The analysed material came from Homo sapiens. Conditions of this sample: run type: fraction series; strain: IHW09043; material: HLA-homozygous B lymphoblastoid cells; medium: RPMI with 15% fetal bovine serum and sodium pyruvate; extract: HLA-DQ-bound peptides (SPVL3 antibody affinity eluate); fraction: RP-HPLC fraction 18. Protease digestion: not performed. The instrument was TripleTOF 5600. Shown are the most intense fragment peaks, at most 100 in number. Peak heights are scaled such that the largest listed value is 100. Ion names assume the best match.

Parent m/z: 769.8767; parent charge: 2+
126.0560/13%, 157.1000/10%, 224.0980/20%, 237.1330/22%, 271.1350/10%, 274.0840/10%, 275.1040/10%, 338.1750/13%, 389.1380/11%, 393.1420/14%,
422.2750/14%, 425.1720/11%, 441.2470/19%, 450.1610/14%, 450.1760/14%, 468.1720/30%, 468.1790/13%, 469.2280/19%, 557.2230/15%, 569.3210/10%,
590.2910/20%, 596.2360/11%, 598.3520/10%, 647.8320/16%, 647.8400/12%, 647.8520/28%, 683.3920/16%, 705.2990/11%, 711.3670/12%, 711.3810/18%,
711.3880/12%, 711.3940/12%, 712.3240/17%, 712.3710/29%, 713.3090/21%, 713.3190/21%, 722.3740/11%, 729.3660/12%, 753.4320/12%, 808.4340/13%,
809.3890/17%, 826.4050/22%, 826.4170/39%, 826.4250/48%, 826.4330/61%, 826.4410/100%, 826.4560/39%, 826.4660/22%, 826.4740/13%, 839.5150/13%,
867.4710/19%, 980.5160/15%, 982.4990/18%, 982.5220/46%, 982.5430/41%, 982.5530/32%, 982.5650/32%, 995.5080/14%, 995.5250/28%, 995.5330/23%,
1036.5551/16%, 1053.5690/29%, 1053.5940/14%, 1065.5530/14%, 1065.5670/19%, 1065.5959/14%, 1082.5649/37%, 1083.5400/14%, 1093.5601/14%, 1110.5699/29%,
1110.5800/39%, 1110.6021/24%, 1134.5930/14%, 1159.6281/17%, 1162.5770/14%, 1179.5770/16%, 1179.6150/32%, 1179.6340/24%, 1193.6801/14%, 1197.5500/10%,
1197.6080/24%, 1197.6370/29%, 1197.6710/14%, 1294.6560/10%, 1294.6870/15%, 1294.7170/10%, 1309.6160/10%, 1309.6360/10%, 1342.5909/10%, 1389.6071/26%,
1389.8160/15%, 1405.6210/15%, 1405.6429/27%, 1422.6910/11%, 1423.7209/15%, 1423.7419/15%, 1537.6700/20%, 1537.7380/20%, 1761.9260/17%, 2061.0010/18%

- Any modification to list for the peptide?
  No reportable modification.

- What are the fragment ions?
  {"y7": 826.4410, "y9": 982.5220, "y10": 1053.5690, "y11": 1110.5800, "y12": 1197.6080, "y13": 1294.6870, "y13^2": 647.8400, "b6": 557.2230, "b8": 713.3090, "b13": 1309.6360, "y6-H2O": 711.3810, "y6-NH3": 712.3710, "y7-H2O": 808.4340, "y10-NH3": 1036.5551, "y11-NH3": 1093.5601, "y12-H2O": 1179.6150, "b5-H2O": 468.1720, "b7-H2O": 596.2360, "b12-H2O": 1162.5770, "b14-H2O": 1405.6429}

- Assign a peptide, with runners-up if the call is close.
  EDPSGAGVPRTLENP, high

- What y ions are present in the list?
  y7, y9, y10, y11, y12 and y13.